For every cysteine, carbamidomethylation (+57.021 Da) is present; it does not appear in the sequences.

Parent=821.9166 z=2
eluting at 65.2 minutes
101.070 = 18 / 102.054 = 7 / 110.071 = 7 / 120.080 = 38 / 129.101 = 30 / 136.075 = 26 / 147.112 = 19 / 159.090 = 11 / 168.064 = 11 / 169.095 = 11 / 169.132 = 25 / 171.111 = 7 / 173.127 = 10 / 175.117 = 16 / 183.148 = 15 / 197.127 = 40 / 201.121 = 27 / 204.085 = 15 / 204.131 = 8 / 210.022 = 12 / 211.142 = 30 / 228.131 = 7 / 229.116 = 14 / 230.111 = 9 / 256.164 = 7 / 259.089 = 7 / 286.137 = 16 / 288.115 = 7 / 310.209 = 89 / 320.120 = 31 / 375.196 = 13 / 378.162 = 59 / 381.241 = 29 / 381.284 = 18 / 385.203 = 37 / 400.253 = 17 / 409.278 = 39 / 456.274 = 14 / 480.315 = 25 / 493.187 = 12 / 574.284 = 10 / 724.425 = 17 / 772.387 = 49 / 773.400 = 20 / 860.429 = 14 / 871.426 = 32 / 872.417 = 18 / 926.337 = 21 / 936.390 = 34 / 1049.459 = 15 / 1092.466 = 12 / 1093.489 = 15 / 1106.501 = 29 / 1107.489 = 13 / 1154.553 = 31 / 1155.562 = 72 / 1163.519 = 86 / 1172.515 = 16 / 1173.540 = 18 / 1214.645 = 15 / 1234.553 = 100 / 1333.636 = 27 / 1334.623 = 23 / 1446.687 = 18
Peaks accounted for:
ion	m/z
y1	175.117
y3	375.196
y7	936.390
y8	1049.459
y9	1106.501
y10	1163.519
y11	1234.553
y12	1333.636
y13	1446.687
y14^2	772.387
b2	197.127
b3	310.209
b4	409.278
b5	480.315
b11	1155.562
a2	169.132
a4	381.284
int VA	171.111
int PL-28	183.148
int PL	211.142
int VAG	228.131
imm(Q)	101.070
imm(E)	102.054
Best match: VPLVAGGICQCLAER
Confidence in the match: 0.99
Mods: only the fixed ones
Elemental formula: C69H119N21O21S2
Monoisotopic mass: 1641.8331 Da
Intensity explained: 51%
Cleavages seen: 11 of 14
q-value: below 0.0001
Source protein: Pulmonary surfactant-associated protein B (SFTPB, P07988)
Protein positions: 238-252
Measured neutral mass: 1641.819 Da
Peptide ends: one end was not made by the enzyme

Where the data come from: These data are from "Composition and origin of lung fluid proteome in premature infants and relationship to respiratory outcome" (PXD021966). Sample origin: Homo sapiens. Sample conditions: material: tracheal aspirate; clinical group: intubated premature infant with lung injury. The peptides result from digestion with trypsin. Run on Q Exactive, fragmented with HCD.